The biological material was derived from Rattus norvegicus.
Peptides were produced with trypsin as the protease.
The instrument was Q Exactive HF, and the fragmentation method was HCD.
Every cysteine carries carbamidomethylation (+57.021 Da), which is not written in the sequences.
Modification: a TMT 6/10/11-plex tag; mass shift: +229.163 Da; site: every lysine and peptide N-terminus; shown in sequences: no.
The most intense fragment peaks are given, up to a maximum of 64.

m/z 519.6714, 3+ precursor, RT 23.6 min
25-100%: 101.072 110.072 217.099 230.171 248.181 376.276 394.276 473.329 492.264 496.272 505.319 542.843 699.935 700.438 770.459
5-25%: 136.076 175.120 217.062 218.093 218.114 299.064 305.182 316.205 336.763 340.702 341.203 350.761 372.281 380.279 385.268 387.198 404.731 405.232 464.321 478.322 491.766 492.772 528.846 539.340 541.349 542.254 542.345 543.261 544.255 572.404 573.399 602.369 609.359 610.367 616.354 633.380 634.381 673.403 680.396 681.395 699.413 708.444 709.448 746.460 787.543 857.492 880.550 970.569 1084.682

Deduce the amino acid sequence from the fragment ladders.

The precursor at m/z 519.6714, charge 3+, has a neutral mass of 1555.992 Da.

The y series goes from the C-terminus, and its starting value is water plus a proton (19.018):
y1 376.276: +357.258 = K(+229.16)
y2 473.329: +97.053 = P
y3 602.369: +129.040 = E
y4 673.403: +71.034 = A
y5 770.459: +97.056 = P
y6 857.492: +87.033 = S
y7 970.569: +113.077 = L/I
MH+ minus the last y ion: 586.43 = K(+229.16) with the terminal +229.16

The b ions, taken from the N-terminus, build up from a proton (1.007):
b(n) 787.543: +786.536 = a gap (residues unknown)
b(n) 1084.682: +297.139 = a gap (residues unknown)
Step from the final b ion to the whole peptide (MH+ - H2O): 454.31 = possibly K(+229.16) + P (order not shown)

The peptide KLSPAEPK is the match, with a theoretical mass of 1555.991 Da. These steps cannot tell L from I.

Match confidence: very high, 99%
Identified fragments: [(230.171, "tag ion"), (350.761, "b2(2+)"), (376.276, "y1"), (385.268, "b3-H2O(2+)"), (394.276, "b3(2+)"), (473.329, "y2"), (478.322, "b5(2+)"), (542.843, "b6(2+)"), (602.369, "y3"), (673.403, "y4"), (770.459, "y5"), (787.543, "b3"), (857.492, "y6"), (970.569, "y7"), (1084.682, "b6")]